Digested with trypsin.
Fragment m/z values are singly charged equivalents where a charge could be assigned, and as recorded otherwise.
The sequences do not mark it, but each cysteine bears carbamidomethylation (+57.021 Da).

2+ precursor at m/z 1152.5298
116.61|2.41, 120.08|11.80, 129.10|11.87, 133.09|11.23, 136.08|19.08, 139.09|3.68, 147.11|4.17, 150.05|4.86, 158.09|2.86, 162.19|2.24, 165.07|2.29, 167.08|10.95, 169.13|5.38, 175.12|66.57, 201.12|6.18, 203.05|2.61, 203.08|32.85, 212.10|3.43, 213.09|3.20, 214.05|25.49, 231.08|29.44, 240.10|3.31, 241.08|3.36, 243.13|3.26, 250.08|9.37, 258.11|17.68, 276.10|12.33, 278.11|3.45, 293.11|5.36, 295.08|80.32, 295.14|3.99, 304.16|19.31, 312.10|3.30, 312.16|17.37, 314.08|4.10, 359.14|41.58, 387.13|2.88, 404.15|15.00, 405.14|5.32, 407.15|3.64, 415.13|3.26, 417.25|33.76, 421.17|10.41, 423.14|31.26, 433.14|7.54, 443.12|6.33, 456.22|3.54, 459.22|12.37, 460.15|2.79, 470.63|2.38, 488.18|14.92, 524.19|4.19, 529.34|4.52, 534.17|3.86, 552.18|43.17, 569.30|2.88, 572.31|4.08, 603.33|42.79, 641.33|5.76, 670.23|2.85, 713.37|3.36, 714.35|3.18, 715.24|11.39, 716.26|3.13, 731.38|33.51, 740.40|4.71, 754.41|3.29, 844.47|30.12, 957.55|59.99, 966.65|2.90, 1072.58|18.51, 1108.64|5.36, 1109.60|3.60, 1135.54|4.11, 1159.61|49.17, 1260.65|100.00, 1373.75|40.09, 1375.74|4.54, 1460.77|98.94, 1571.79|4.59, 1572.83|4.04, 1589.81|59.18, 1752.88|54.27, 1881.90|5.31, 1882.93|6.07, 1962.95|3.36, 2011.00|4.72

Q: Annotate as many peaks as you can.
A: 175.12 y1 +R | 304.16 y2 +E | 417.25 y3 +I | 603.33 y4 +W | 731.38 y5 +Q | 844.47 y6 +L | 957.55 y7 +L | 1072.58 y8 +D | 1159.61 y9 +S | 1260.65 y10 +T | 1373.75 y11 +L | 1460.77 y12 +S | 1589.81 y13 +E | 1752.88 y14 +Y | 295.08 b2 +M(+15.99)M(+15.99) | 423.14 b3 +Q | 552.18 b4 +E | 715.24 b5 +Y | 158.09 y1-NH3 | 713.37 y5-H2O | 714.35 y5-NH3 | 1571.79 y13-H2O | 231.08 b2-CH4SO | 359.14 b3-CH4SO | 488.18 b4-CH4SO | 534.17 b4-H2O | 524.19 a4 | 201.12 int SL | 240.10 int QE-H2O | 243.13 int IE | 258.11 int QE | 276.10 int M(+15.99)Q | 293.11 int EY | 421.17 int QEY | 136.08 imm. Y

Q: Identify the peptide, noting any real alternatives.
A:
* M(+15.99)M(+15.99)QEYESLTSDLLQWIER, 99%